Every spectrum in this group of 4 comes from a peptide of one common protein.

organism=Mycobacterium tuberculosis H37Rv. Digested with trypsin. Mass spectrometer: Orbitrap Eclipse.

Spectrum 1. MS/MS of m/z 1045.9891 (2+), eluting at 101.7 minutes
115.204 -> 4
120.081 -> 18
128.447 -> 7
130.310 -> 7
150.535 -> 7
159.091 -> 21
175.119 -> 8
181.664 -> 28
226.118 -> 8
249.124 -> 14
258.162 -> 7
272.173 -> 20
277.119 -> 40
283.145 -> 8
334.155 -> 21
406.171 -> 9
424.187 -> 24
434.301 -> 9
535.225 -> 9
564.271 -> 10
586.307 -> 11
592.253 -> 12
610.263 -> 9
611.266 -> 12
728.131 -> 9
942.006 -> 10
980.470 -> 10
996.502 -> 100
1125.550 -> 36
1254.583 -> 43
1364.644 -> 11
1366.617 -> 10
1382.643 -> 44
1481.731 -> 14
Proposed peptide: EFFWVQEEPANQGAWPR
Confidence: 0.99
Labelled peaks: F immonium (120.081), W immonium (159.091), y1 (175.119), a2 (249.124), y2 (272.173), b2 (277.119), int. FW (334.155), b3-H2O (406.171), b3 (424.187), y5 (586.307), b4-H2O (592.253), b4 (610.263), y9 (996.502), y10 (1125.550), y11 (1254.583), y12-H2O (1364.644), y12 (1382.643), y13 (1481.731)

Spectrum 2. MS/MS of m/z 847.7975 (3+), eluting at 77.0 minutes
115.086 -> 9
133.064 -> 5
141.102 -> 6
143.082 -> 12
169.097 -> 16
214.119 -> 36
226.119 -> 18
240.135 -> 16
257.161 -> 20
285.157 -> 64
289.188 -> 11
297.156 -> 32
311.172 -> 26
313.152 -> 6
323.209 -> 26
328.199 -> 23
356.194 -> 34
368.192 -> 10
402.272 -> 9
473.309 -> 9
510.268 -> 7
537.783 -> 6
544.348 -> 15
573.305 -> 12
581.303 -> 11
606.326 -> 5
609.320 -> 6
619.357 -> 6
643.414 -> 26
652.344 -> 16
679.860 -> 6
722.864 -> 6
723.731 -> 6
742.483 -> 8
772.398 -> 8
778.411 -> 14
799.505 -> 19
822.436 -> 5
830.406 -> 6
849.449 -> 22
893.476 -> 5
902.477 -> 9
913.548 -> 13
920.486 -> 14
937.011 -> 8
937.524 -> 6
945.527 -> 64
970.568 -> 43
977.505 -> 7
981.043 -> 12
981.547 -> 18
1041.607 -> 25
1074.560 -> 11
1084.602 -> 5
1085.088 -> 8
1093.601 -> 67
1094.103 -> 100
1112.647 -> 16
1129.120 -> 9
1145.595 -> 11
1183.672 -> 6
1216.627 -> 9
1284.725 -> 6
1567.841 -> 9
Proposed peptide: AAAAAPQAPPKPADTAAAGNGVVAALAAK
Confidence: 0.99
Labelled peaks: a2 (115.086), int. AP-CO (141.102), b2 (143.082), int. AP (169.097), b3 (214.119), int. PQ (226.119), int. AAP (240.135), a4 (257.161), b4 (285.157), y3 (289.188), int. APQ (297.156), int. AAAP (311.172), int. PPK (323.209), a5 (328.199), b5 (356.194), int. AAPQ (368.192), y4 (402.272), y5 (473.309), y6 (544.348), b7 (581.303), int. PPKPAD (606.326), int. PQAPPK (619.357), y7 (643.414), b8 (652.344), b15²⁺ (679.860), y8 (742.483), y9 (799.505), y10 (913.548), y21-NH3²⁺ (937.011), y21²⁺ (945.527), y11 (970.568), y22²⁺ (981.043), y22²⁺ iso1 (981.547), y12 (1041.607), y24-H2O²⁺ (1084.602), y24-NH3²⁺ (1085.088), y24²⁺ (1093.601), y24²⁺ iso1 (1094.103), y13 (1112.647), y25²⁺ (1129.120), y14 (1183.672), y15 (1284.725), y18 (1567.841)

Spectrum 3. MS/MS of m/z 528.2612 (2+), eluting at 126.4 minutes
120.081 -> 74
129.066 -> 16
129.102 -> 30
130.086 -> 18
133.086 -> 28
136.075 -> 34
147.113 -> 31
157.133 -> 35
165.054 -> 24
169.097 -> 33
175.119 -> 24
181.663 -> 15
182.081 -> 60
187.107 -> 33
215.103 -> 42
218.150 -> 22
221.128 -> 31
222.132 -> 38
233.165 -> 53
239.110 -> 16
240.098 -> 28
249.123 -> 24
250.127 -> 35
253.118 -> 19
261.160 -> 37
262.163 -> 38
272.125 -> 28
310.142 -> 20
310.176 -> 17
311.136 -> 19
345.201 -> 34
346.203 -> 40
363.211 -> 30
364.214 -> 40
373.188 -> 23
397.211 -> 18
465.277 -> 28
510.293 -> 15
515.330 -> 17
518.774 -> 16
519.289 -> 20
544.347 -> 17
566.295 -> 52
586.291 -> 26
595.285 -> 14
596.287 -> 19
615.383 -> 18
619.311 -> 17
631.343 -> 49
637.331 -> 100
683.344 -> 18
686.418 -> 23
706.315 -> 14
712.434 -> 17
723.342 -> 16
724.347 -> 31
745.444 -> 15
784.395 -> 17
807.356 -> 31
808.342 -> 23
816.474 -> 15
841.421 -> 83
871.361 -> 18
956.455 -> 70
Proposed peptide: VDGFAGAQYK
Confidence: 0.99
Labelled peaks: F immonium (120.081), y1-H2O (129.102), y1-NH3 (130.086), Y immonium (136.075), y1 (147.113), a2 (187.107), b2 (215.103), b3 (272.125), y2 (310.176), y5 (566.295), y6 (637.331), y7 (784.395), y8 (841.421), y9 (956.455)

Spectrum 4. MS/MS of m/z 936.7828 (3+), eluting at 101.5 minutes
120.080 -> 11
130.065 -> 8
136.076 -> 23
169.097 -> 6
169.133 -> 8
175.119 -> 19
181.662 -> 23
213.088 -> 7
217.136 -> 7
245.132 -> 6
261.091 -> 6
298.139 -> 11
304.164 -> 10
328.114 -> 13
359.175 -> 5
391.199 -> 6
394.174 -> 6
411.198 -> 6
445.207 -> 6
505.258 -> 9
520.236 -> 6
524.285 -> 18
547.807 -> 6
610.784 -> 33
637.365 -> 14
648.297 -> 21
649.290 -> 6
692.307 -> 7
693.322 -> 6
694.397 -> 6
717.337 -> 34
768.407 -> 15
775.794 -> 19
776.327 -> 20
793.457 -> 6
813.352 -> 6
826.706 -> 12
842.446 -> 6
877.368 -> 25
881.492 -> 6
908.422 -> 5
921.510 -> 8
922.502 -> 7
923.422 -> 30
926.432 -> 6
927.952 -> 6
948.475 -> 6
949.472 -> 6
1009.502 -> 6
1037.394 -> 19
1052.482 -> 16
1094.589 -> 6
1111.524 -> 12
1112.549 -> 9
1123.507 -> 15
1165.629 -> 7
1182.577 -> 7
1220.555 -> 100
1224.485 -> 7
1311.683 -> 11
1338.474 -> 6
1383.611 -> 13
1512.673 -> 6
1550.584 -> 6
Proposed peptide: LMPGQGAIIGVGAMEYPAEFQGASEER
Confidence: 0.99
Labelled peaks: F immonium (120.080), Y immonium (136.076), int. PA (169.097), y1 (175.119), a2 (217.136), b2 (245.132), int. ME (261.091), int. PAE (298.139), y2 (304.164), int. VGAM (359.175), int. PGQGA (411.198), int. PAEF (445.207), y4 (520.236), int. PGQGAI (524.285), y11²⁺ (610.784), y6 (648.297), y12²⁺ (692.307), b8 (768.407), y14-H2O²⁺ (813.352), y16-H2O²⁺ (877.368), b9 (881.492), y8 (923.422), y9 (1052.482), b12 (1094.589), y10 (1123.507), b13 (1165.629), y11 (1220.555), y12 (1383.611), y13 (1512.673)

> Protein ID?
Multifunctional 2-oxoglutarate metabolism enzyme (kgd, P9WIS5).

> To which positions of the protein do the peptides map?
AAAAAPQAPPKPADTAAAGNGVVAALAAK (64-92), LMPGQGAIIGVGAMEYPAEFQGASEER (272-298), VDGFAGAQYK (423-432), EFFWVQEEPANQGAWPR (1167-1183).

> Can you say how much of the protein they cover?
Sequence coverage: 83/1231 residues, 7%.